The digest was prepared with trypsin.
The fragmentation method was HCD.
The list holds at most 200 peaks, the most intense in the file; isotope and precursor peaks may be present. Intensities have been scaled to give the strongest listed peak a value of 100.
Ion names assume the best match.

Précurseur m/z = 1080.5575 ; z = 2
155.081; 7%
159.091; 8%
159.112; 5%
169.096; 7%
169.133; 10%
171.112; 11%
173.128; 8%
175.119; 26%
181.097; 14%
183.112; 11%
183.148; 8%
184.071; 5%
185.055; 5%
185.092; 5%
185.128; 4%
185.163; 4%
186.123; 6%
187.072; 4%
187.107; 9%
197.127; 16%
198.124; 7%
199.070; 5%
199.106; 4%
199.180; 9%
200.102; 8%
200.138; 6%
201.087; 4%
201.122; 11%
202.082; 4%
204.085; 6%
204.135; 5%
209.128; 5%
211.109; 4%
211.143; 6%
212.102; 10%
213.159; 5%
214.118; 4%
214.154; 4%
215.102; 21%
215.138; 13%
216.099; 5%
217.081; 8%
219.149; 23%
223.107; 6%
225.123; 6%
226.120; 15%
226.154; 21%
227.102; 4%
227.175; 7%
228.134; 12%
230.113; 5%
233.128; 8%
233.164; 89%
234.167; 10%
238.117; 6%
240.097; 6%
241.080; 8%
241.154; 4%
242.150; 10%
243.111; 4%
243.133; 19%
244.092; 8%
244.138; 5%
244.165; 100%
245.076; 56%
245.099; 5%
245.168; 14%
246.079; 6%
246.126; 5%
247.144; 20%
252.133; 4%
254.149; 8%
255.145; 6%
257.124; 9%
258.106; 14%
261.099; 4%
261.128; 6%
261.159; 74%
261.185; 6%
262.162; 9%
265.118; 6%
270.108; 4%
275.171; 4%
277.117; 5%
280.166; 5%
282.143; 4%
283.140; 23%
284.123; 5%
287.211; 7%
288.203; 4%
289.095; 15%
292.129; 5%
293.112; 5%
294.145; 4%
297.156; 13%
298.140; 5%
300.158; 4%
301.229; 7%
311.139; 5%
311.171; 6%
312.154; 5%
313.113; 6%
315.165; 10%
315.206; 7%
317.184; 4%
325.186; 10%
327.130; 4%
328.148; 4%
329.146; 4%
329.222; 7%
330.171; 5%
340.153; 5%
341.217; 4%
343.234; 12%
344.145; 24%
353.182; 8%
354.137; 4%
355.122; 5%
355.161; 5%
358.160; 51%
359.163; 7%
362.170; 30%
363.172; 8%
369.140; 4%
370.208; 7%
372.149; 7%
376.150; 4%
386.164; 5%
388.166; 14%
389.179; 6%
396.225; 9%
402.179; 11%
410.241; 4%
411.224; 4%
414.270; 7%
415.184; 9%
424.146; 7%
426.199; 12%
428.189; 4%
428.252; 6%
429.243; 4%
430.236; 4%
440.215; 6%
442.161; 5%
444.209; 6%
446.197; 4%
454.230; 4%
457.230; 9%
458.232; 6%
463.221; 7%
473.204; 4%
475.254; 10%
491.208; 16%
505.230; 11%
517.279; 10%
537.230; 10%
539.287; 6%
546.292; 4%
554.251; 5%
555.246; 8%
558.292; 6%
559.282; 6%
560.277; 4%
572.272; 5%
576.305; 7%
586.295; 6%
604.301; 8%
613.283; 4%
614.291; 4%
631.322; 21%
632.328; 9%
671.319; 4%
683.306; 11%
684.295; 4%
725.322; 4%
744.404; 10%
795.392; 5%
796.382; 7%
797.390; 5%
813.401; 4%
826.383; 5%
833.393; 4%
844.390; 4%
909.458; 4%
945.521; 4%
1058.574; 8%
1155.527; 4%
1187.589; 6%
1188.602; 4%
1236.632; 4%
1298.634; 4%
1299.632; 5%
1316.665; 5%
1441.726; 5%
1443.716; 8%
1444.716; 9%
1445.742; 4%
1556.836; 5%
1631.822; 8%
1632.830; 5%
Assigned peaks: y2 at 244.165 | y3 at 343.234 | y4 at 517.279 | y5 at 631.322 | y6 at 744.404 | y9 at 1058.574 | y13 at 1443.716 | b2 at 261.159 | b4 at 475.254 | b5 at 604.301 | y2-H2O at 226.154 | y5-NH3 at 614.291 | y11-NH3 at 1298.634 | a2 at 233.164 | a5 at 576.305 | internal-LGA at 242.150 | internal-GAQ at 257.124 | internal-NSL-H2O at 297.156 | internal-NSL at 315.165 | internal-AQE at 329.146 | internal-LIN at 341.217 | internal-VDE at 344.145 | internal-QEN-H2O at 354.137 | internal-DEL at 358.160 | internal-FVD at 362.170 | internal-LGAQ at 370.208 | internal-QEN at 372.149 | internal-GAQE at 386.164 | internal-NC(+71.04)V at 388.166 | internal-INC(+71.04) at 402.179 | internal-DELG at 415.184 | internal-NSLI at 428.252 | internal-ENSL at 444.209 | internal-VDEL at 457.230 | a2 iso1 at 234.167 | y2 iso1 at 245.168 | b2 iso1 at 262.162 | internal-DEL iso1 at 359.163 | internal-FVD iso1 at 363.172 | y5 iso1 at 632.328 | y11-NH3 iso1 at 1299.632 | y13 iso1 at 1444.716
Top candidate: IFVDELGAQENSLINC(+71.04)VPK
Confidence: 75%
Also possible: -
Neutral mass: 2159.100 Da